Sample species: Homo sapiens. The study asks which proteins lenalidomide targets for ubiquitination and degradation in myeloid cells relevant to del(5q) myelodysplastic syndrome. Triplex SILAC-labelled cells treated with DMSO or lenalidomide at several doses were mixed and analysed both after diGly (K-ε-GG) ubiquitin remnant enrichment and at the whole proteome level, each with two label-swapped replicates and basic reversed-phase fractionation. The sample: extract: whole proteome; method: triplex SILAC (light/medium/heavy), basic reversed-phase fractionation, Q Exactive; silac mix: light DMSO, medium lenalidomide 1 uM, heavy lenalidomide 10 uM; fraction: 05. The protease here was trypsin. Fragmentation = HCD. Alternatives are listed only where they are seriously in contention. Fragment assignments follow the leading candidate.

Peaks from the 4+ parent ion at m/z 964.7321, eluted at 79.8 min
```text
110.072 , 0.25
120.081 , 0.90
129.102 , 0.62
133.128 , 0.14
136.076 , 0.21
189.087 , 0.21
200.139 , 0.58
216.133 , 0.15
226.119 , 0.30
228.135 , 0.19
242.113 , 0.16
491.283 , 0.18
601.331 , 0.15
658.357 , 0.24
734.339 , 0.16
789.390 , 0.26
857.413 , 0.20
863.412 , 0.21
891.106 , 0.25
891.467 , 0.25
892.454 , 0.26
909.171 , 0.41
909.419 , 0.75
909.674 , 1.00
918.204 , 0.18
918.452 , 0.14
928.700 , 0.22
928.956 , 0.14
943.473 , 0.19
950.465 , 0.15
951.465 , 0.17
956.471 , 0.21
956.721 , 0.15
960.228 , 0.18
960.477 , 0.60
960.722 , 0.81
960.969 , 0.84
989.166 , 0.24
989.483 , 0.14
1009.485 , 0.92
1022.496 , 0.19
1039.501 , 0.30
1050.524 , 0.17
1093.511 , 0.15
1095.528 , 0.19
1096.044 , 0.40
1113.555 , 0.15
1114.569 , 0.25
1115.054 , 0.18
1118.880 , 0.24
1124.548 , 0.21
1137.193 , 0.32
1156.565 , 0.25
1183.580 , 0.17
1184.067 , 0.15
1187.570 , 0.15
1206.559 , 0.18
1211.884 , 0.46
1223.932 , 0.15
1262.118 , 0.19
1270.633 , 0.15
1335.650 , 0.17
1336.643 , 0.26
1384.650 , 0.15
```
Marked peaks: H immonium 110.072, F immonium 120.081, y1-H2O 129.102, Y immonium 136.076, b2 189.087, b3-H2O 242.113, y4 491.283, internal-PKDLF 601.331, internal-PYEESK 734.339, b8 892.454, b17-H2O++ 956.471, precursor-H2O++++ 960.228, precursor-NH3++++ 960.477, precursor-NH3++++ isotope 960.722, precursor-NH3++++ 2nd isotope 960.969, y8 1009.485, b9-NH3 1022.496, b9 1039.501, b19++ 1095.528, y19++ 1114.569, b20-H2O++ 1115.054, y28+++ 1118.880, y9 1156.565, y22++ 1262.118, y23++ 1335.650, y11 1384.650
Rank 1: STANKYQVFFFGTHETAFLGPKDLFPYEESKEK
Certainty: 90%
Modified residues: none | Bond coverage: 12 of 32 | Source protein: Hepatoma-derived growth factor (HDGF, P51858) | Protein's organism: Homo sapiens | Order taken from the database: S1-T2, A3-K5, Y6-V8, G12-H14, E15-L19, G20-K22, D23-L24, P26-E29, S30-K33